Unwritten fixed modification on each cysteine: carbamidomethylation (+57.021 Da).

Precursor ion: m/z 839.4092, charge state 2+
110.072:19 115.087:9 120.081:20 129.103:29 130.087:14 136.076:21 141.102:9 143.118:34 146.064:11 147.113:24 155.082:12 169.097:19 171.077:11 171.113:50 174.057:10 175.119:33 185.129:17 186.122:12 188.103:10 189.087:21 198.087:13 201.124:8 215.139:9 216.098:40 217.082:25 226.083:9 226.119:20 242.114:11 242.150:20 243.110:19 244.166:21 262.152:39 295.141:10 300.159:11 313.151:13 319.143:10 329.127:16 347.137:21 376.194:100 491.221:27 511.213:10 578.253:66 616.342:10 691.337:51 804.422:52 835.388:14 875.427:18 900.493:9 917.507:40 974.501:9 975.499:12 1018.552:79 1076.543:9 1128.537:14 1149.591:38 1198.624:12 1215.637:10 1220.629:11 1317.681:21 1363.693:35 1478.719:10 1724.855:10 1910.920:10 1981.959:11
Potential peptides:
1. SESGPAMTLLISN(deam)NSR - fair
2. SESGPAMTLLISNN(deam)SR - speculative
Annotation for the leading candidate: 141.102: internal PA-CO, 155.082: internal GP, 169.097: internal PA, 175.119: y1, 189.087: a2, 201.124: internal IS, 215.139: internal TL, 217.082: b2, 226.119: internal GPA, 242.114: internal SGP, 262.152: y2, 313.151: internal SGPA, 376.194: y3, 491.221: y4, 511.213: b6-H2O, 578.253: y5, 691.337: y6, 804.422: y7, 917.507: y8, 1018.552: y9, 1149.591: y10, 1220.629: y11, 1317.681: y12

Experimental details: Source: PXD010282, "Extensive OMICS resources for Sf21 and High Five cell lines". Organisms in this study: Spodoptera frugiperda and Trichoplusia ni. Conditions of this sample: strain: Sf21; material: cells; extract: tryptic peptides, high pH reversed-phase prefractionated; method: MaxQuant Andromeda peak list, HCD FTMS. Protein cleavage by trypsin. Note that fragments of known charge are reported as if singly charged.